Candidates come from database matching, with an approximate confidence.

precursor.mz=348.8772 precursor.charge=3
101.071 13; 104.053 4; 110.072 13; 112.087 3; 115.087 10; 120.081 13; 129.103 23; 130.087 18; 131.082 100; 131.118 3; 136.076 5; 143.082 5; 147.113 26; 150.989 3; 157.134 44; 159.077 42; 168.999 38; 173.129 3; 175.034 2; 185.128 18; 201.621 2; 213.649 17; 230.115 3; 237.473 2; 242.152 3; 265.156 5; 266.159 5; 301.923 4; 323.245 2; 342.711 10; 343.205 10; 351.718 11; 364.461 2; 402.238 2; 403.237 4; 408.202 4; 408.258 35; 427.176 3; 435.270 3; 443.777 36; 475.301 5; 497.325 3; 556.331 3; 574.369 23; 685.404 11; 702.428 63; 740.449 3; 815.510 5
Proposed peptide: SAALQVRATK
Chance of being right: 0.99
Lower-ranked matches: -
Molecular formula: C44H81N15O14; Calculated monoisotopic mass: 1043.6087 Da; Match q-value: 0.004; From protein: Caskin-1 (Caskin1, Q6P9K8); Protein's organism: Mus musculus; Neutral mass: 1043.610 Da; Order not fixed by the main ion series: S1-A2, R7-T9
Ion assignments:
101.071 13 [imm(Q)]; 104.053 4 [?]; 110.072 13 [?]; 112.087 3 [imm(R-NH3)]; 115.087 10 [AA-CO internal]; 120.081 13 [?]; 129.103 23 [y1-H2O]; 130.087 18 [y1-NH3]; 131.082 100 [a2]; 131.118 3 [?]; 136.076 5 [?]; 143.082 5 [AA internal]; 147.113 26 [y1]; 150.989 3 [?]; 157.134 44 [AL-CO internal]; 159.077 42 [b2]; 168.999 38 [?]; 173.129 3 [?]; 175.034 2 [?]; 185.128 18 [AL internal]; 201.621 2 [?]; 213.649 17 [?]; 230.115 3 [b3]; 237.473 2 [?]; 242.152 3 [LQ internal]; 265.156 5 [?]; 266.159 5 [?]; 301.923 4 [?]; 323.245 2 [?]; 342.711 10 [y6-H2O^2]; 343.205 10 [p-NH3^3]; 351.718 11 [y6^2]; 364.461 2 [?]; 402.238 2 [?]; 403.237 4 [?]; 408.202 4 [?]; 408.258 35 [y7^2]; 427.176 3 [?]; 435.270 3 [y8-NH3^2]; 443.777 36 [y8^2]; 475.301 5 [y4]; 497.325 3 [?]; 556.331 3 [?]; 574.369 23 [y5]; 685.404 11 [y6-NH3]; 702.428 63 [y6]; 740.449 3 [?]; 815.510 5 [y7]

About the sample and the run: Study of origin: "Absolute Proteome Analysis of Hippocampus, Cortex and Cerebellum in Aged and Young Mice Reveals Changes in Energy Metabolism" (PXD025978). The sample is from Mus musculus. Sample details: strain: C57BL/10J; extract: SDS lysate, MED FASP LysC and trypsin digest. Proteolytic enzyme: trypsin. Acquisition details: instrument Q Exactive HF, fragmentation HCD.